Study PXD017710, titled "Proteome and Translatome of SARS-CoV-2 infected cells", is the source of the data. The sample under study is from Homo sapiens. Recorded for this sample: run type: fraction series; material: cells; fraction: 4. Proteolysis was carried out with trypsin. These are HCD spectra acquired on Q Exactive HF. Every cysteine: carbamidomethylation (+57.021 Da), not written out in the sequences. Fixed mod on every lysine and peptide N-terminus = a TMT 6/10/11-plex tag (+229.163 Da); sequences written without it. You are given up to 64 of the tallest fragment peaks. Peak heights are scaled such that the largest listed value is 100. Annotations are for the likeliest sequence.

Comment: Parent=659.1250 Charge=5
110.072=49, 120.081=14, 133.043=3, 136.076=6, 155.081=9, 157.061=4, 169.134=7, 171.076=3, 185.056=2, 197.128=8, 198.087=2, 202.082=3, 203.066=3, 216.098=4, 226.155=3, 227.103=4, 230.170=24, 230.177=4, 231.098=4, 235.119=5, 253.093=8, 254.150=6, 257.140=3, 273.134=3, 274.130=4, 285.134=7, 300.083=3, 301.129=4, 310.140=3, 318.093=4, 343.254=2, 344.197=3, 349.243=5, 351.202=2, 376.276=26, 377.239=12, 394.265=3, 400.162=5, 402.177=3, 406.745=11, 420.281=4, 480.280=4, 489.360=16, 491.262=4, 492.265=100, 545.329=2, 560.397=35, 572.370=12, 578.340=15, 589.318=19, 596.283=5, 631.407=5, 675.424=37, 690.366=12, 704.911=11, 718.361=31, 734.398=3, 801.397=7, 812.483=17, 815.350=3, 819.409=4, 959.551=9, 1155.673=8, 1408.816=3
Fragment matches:
* 376.276 = y1+
* 489.360 = y2+
* 560.397 = y3+
* 675.424 = y4+
* 812.483 = y5+
* 406.745 = y5++
* 959.551 = y6+
* 480.280 = y6++
* 1155.673 = y8+
* 578.340 = y8++
* 1408.816 = y11+
* 704.911 = y11++
* 377.239 = b1+
* 492.265 = b2+
* 589.318 = b3+
* 718.361 = b4+
* 819.409 = b5+
* 801.397 = b5-H2O+
* 349.243 = a1+
* 690.366 = a4+
* 155.081 = int. PG
* 169.134 = int. VP-CO
* 185.056 = int. SD-H2O
* 197.128 = int. VP
* 198.087 = int. TN-H2O
* 202.082 = int. NS
* 203.066 = int. SD
* 216.098 = int. TN
* 227.103 = int. PE
* 231.098 = int. ET
* 235.119 = int. HP
* 253.093 = int. HD
* 254.150 = int. PGV
* 257.140 = int. FH-CO
* 273.134 = int. YH-CO
* 285.134 = int. FH
* 300.083 = int. SDD-H2O
* 301.129 = int. YH
* 318.093 = int. SDD
* 344.197 = int. PVF
* 351.202 = int. PGVP
* 400.162 = int. FHD
* 402.177 = int. TYH
* 596.283 = int. PVFHD
* 110.072 = immonium H
* 120.081 = immonium F
* 133.043 = immonium C(cam)
* 136.076 = immonium Y
* 230.170 = whole tag
Best hit: FDPETNSDDACTYHPGVPVFHDALK as its M+1 isotope [0.99]
PTMs: only the fixed ones; Elemental formula: C141[13C]8H218N34[15N]2O46S; Theoretical neutral mass: 3289.5756 Da; Bonds covered: 13 of 24; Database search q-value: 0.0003; Taxon: Homo sapiens; Precursor neutral mass: 3290.589 Da (M+1 peak); Stretches of unproven order: N6-H14, P15-V17, P18-V19